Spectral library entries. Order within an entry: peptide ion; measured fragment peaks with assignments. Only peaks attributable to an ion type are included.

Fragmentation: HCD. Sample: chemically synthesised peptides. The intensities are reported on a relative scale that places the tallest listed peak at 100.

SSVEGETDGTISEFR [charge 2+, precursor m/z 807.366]
147.076 : 4.6 <a2+>
159.113 : 5.4 <SV-CO internal>
175.070 : 15.9 <b2+>
175.119 : 11.0 <y1+>
187.071 : 8.1 <EG internal>
187.107 : 4.1 <SV internal>
201.123 : 8.1 <IS internal>
229.117 : 17.4 <VE internal>
256.128 : 56.3 <b3-H2O+>
274.138 : 11.9 <b3+>
286.139 : 4.8 <VEG internal>
288.120 : 4.4 <GET internal>
298.102 : 5.8 <EGE-H2O internal>
316.113 : 4.4 <EGE internal>
316.151 : 3.4 <SVE internal>
322.187 : 22.0 <y2+>
375.187 : 4.1 <a4+>
385.172 : 5.4 <b4-H2O+>
403.182 : 4.8 <b4+>
451.229 : 7.4 <y3+>
538.260 : 26.9 <y4+>
651.342 : 16.0 <y5+>
752.393 : 8.7 <y6+>
791.396 : 4.9 <y7-H2O+>
809.413 : 71.7 <y7+>
906.433 : 3.7 <y8-H2O+>
924.438 : 44.4 <y8+>
1007.476 : 6.1 <y9-H2O+>
1025.486 : 72.6 <y9+>
1136.519 : 3.9 <y10-H2O+>
1154.535 : 20.0 <y10+>
1193.544 : 12.9 <y11-H2O+>
1194.524 : 5.0 <y11-NH3+>
1211.551 : 100.0 <y11+>
1322.578 : 15.0 <y12-H2O+>
1340.595 : 52.6 <y12+>
1439.651 : 3.4 <y13+>
Probability: 0.99